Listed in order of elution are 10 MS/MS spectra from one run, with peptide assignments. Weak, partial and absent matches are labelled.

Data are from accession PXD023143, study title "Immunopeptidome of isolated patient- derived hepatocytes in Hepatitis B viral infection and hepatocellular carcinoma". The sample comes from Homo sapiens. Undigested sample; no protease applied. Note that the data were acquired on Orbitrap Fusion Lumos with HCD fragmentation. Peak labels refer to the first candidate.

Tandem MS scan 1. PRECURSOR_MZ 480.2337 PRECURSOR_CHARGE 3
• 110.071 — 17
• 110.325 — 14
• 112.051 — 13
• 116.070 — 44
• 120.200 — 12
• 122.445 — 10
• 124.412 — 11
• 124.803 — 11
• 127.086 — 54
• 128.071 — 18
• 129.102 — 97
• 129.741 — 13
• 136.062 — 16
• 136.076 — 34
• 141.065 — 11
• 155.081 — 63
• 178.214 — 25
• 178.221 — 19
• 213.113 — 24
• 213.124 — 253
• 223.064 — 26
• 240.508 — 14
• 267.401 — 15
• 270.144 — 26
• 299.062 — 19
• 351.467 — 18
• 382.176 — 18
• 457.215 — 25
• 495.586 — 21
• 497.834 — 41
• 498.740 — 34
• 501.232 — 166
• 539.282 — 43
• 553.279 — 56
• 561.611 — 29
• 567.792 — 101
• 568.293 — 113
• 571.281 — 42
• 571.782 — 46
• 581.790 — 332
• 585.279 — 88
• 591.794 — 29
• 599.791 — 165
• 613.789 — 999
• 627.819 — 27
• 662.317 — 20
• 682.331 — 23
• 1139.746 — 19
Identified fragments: none
Interpretation: unknown
Precursor neutral mass: 1437.679 Da

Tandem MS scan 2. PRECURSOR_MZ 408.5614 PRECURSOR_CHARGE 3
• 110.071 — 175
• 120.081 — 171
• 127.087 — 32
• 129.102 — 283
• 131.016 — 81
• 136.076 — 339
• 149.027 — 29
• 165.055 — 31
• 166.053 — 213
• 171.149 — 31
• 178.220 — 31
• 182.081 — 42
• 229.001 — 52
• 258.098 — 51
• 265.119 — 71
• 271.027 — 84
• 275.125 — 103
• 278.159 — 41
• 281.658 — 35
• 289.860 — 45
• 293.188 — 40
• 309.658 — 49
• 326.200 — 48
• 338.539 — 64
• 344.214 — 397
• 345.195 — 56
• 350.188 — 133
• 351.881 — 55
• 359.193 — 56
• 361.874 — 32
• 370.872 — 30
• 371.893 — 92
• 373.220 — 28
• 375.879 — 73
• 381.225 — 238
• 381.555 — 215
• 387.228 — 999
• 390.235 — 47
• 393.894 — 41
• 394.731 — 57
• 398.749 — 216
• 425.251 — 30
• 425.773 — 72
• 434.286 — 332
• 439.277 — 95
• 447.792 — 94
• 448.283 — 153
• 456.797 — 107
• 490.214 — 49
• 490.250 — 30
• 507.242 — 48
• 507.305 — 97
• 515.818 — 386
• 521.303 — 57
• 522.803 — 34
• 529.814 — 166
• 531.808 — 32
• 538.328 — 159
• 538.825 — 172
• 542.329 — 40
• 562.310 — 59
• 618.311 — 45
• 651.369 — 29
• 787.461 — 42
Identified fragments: none
Interpretation: none found
Precursor neutral mass: 1222.662 Da

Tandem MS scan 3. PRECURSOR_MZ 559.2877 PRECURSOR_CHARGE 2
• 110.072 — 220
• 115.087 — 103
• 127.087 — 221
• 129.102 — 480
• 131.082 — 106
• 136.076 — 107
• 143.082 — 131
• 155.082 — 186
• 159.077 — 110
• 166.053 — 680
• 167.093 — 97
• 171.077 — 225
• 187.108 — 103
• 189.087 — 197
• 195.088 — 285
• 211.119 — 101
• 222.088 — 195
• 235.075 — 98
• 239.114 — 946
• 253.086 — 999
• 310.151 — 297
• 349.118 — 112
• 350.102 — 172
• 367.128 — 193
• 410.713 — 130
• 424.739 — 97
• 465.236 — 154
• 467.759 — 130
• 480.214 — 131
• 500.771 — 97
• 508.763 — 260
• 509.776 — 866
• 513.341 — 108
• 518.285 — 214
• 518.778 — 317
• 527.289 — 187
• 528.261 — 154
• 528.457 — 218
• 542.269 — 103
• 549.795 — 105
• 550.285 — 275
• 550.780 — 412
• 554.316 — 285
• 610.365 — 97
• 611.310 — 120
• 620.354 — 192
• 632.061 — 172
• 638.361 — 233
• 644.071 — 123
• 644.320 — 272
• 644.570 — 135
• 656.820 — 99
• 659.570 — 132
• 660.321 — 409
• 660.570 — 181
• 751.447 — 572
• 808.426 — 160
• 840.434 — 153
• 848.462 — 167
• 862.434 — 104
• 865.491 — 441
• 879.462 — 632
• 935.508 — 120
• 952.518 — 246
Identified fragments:
y1 +M[+15.9949]: 166.053
y2 +S: 253.086
y3 +N: 367.128
y4 +L: 480.214
y7 +KSI: 808.426
y8 +A: 879.462
y9++ +H: 508.763
b2 +TH: 239.114
b3 +A: 310.151
b6 +KSI: 638.361
b7 +L: 751.447
b8 +N: 865.491
b9 +S: 952.518
y2-CH4SO: 189.087
y2-H2O: 235.075
y3-H2O: 349.118
y3-NH3: 350.102
y8-NH3: 862.434
b6-H2O: 620.354
b8-NH3: 848.462
b8-NH3++: 424.739
b9-H2O++: 467.759
a2: 211.119
a6: 610.365
precursor-CH4SO++: 527.289
precursor-H2O++: 550.285
precursor-NH3++: 550.780
imm. H: 110.072
Interpretation: THAKSILNSM[+15.9949]
Chance of being right: 0.99
Elemental formula: C46H80N14O16S; Error: +1.0 ppm; Share of listed intensity explained: 54%; Precursor neutral mass: 1116.561 Da

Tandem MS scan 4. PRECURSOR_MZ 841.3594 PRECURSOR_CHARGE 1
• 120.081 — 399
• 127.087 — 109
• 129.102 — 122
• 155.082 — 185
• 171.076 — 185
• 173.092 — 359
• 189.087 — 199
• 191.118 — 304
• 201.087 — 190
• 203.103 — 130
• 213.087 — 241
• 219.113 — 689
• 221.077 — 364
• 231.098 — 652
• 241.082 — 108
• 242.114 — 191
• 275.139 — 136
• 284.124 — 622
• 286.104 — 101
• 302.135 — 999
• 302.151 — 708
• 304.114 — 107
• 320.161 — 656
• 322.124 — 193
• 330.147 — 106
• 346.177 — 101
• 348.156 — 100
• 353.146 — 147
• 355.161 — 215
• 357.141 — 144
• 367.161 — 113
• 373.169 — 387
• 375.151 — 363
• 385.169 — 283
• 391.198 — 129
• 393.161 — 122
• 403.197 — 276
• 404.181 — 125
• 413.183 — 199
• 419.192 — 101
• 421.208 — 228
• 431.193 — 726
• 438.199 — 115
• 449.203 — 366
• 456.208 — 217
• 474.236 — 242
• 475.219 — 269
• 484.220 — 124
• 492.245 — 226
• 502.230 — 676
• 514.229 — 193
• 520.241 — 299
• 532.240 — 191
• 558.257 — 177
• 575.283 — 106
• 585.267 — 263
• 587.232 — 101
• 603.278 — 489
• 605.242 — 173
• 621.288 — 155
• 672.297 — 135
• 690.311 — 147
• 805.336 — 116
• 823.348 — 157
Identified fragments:
y2 +SD: 221.077
y3 +T: 322.124
y4 +A: 393.161
b2 +FA: 219.113
b3 +T: 320.161
b4 +E: 449.203
b5 +A: 520.241
b6 +T: 621.288
y3-H2O: 304.114
y4-H2O: 375.151
y6-H2O: 605.242
b4-H2O: 431.193
b5-H2O: 502.230
b6-H2O: 603.278
b7-H2O: 690.311
a2: 191.118
a4: 421.208
a5: 492.245
precursor-H2O: 823.348
internal ATE-H2O: 284.124
internal ATE: 302.135
internal ATEA: 373.169
imm. F: 120.081
Interpretation: FATEATSD
Chance of being right: 0.95
Elemental formula: C35H52N8O16; Error: +2.4 ppm; Share of listed intensity explained: 53%; Precursor neutral mass: 840.352 Da

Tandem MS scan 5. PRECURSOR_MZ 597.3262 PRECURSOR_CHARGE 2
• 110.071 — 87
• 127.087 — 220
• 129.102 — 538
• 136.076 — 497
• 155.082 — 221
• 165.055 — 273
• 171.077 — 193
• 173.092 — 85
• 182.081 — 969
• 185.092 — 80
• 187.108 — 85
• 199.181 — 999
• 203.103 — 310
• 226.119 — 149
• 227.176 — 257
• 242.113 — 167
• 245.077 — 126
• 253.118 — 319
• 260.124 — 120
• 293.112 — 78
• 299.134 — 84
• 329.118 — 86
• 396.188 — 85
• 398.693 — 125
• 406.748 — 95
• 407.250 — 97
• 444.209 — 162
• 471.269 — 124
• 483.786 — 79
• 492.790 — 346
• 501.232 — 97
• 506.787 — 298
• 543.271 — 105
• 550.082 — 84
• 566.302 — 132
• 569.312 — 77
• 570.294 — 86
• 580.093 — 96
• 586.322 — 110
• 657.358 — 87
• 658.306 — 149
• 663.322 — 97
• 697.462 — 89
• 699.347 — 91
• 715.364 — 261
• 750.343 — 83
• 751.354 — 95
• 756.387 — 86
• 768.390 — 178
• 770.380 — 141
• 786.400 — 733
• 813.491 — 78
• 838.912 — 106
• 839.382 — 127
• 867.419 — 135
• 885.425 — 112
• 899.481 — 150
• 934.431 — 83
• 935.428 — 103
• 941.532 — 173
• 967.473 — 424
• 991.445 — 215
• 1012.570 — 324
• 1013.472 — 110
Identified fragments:
y1 +Y: 182.081
y2 +A: 253.118
y7: 839.382
y8 +K: 967.473
b2 +LI: 227.176
b6: 697.462
b7++ +D: 406.748
b8 +E: 941.532
b8++: 471.269
b9 +A: 1012.570
b9++: 506.787
a2: 199.181
imm. Y: 136.076
b7++ isotope: 407.250
Interpretation: LIKKDVDEAY
Chance of being right: 0.90
Elemental formula: C54H88N12O18; Error: +3.3 ppm; Share of listed intensity explained: 39%; Precursor neutral mass: 1192.638 Da

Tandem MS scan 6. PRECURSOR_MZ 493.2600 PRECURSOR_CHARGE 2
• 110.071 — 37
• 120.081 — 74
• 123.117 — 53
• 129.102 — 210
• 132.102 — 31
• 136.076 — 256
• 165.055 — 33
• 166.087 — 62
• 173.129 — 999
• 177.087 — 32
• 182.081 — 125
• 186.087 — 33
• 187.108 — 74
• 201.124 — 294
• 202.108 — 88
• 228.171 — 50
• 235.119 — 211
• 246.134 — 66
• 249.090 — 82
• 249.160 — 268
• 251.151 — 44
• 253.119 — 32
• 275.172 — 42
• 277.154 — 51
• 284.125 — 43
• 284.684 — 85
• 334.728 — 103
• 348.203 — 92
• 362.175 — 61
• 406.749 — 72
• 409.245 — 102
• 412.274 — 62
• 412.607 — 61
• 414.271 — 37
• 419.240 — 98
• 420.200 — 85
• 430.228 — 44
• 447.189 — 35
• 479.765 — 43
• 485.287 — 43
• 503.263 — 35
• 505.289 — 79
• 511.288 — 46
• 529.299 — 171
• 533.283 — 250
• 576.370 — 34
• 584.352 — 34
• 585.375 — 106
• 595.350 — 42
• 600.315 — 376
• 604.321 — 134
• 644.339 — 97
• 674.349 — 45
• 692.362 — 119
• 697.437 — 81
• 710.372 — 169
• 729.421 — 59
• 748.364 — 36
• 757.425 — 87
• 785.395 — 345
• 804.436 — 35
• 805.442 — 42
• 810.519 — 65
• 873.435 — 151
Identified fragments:
y1 +Y: 182.081
y2 +A: 253.119
y4 +HI: 503.263
y5 +P: 600.315
y7 +GQ: 785.395
b2 +SL: 201.124
b8: 804.436
a2: 173.129
internal PHI: 348.203
internal PHIA: 419.240
internal GQPH: 420.200
imm. H: 110.071
imm. Y: 136.076
Interpretation: SLGQPHIAY
Chance of being right: 0.99
Elemental formula: C45H68N12O13; Error: +2.6 ppm; Share of listed intensity explained: 40%; Precursor neutral mass: 984.505 Da

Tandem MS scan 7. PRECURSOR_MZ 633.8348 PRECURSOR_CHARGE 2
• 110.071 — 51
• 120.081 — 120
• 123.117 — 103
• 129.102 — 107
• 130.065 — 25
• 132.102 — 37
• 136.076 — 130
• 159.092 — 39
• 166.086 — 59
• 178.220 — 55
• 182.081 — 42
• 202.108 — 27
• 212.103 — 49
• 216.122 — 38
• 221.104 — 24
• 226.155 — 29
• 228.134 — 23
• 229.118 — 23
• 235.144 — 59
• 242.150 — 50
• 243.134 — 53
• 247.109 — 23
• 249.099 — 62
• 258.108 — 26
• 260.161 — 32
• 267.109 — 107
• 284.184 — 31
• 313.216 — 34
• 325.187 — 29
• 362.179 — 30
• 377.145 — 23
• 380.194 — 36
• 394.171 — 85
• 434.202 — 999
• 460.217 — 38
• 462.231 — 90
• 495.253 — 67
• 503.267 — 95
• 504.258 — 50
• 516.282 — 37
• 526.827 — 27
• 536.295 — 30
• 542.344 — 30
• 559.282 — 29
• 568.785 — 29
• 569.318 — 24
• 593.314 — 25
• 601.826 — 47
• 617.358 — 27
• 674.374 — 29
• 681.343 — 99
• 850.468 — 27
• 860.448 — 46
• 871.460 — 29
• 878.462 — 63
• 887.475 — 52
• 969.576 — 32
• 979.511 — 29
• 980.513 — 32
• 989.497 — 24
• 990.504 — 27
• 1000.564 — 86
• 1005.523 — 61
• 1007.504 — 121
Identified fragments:
y1 +L: 132.102
y2 +Q: 260.161
y7: 887.475
y8 +I: 1000.564
y9++ +H: 569.318
b2 +EH: 267.109
b3 +I: 380.194
b4 +R: 536.295
b7 +VGW: 878.462
b8 +E: 1007.504
b8++: 504.258
y2-H2O: 242.150
y2-NH3: 243.134
b2-H2O: 249.099
b3-H2O: 362.179
b5-H2O: 617.358
b6-H2O: 674.374
b7-H2O: 860.448
b8-H2O: 989.497
b8-H2O++: 495.253
b9-H2O++: 559.282
a7: 850.468
a8: 979.511
imm. H: 110.071
imm. W: 159.092
a8 isotope: 980.513
b8-H2O isotope: 990.504
Interpretation: EHIRVGWEQL
Chance of being right: 0.99
Elemental formula: C57H87N17O16; Error: +2.7 ppm; Share of listed intensity explained: 31%; Precursor neutral mass: 1265.655 Da

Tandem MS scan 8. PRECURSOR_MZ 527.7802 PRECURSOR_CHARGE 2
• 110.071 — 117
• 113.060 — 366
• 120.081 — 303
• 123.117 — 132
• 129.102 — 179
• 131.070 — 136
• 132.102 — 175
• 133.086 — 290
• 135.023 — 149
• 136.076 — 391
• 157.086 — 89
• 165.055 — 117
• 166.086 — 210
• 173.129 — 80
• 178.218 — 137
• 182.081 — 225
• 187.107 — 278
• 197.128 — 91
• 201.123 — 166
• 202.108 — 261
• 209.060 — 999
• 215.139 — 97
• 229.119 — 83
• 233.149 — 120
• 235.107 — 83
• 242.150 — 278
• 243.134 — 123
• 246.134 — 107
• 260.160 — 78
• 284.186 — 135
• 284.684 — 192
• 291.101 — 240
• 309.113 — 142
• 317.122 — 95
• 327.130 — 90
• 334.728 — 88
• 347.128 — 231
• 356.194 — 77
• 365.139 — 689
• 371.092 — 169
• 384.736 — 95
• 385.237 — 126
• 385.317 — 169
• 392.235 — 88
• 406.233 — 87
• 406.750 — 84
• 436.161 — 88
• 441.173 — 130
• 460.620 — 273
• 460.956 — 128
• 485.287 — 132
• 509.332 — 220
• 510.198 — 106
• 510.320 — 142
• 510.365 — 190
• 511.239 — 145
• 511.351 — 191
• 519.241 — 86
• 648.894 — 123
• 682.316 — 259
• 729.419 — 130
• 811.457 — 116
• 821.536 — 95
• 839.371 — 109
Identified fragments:
y1 +L: 132.102
y2 +Q: 260.160
b2 +IQ: 242.150
b3 +N: 356.194
b6 +PND: 682.316
y2-NH3: 243.134
Interpretation: IQNPNDIQL
Chance of being right: 0.90
Elemental formula: C45H75N13O16; Error: +0.4 ppm; Share of listed intensity explained: 9%; Precursor neutral mass: 1053.546 Da

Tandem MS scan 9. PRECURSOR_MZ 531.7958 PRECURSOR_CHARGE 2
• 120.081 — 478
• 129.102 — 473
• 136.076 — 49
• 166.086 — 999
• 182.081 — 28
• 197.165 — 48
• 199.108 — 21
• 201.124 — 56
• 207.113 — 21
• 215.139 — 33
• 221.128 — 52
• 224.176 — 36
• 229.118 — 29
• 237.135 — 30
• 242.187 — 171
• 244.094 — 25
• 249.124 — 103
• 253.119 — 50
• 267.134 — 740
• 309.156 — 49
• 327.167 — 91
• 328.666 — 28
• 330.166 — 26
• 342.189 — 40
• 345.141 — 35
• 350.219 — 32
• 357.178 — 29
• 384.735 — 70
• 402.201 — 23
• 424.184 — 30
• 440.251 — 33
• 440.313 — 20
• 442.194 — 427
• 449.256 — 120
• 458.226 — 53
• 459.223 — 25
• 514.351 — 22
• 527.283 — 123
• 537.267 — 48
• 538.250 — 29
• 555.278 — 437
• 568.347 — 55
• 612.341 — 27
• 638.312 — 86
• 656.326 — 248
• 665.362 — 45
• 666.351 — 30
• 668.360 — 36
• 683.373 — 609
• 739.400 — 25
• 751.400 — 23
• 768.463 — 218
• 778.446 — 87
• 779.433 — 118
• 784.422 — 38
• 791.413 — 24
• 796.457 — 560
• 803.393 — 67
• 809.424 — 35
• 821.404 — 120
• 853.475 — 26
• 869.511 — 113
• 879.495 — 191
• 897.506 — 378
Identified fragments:
y1 +F: 166.086
y2 +T: 267.134
y7: 821.404
b2 +KL: 242.187
b7: 796.457
b8 +T: 897.506
b8++: 449.256
y2-H2O: 249.124
y7-H2O: 803.393
b2-H2O: 224.176
b7-H2O: 778.446
b7-NH3: 779.433
b8-H2O: 879.495
b8-H2O++: 440.251
a7: 768.463
a8: 869.511
internal DI-CO: 201.124
internal DI: 229.118
internal DIQ: 357.178
internal DIQT: 458.226
internal PDIQT: 555.278
internal PDIQTT: 656.326
imm. F: 120.081
Interpretation: KLPDIQTTF
Chance of being right: 0.60
Lower-ranked matches: anything else, probability 0.40
Precursor neutral mass: 1061.577 Da

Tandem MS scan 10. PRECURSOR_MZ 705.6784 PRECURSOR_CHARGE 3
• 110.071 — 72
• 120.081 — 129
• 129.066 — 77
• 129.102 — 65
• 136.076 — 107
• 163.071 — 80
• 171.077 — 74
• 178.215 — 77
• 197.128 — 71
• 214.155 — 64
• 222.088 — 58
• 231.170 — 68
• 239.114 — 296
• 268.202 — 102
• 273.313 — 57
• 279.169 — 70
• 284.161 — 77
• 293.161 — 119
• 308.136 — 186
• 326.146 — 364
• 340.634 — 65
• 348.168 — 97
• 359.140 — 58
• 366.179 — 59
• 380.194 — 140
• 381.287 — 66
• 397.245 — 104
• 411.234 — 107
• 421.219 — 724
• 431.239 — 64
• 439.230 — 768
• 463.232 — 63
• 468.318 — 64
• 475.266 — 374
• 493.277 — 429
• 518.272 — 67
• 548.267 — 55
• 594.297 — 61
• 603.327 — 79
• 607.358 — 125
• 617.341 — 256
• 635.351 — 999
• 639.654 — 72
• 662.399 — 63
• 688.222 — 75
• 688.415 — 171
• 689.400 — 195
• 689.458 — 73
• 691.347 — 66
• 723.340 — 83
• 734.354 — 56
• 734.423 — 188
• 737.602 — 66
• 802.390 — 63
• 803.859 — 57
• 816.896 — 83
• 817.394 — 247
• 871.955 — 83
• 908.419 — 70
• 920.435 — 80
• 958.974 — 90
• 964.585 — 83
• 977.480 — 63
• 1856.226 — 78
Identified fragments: none
Interpretation: no peptide assigned
Precursor neutral mass: 2114.013 Da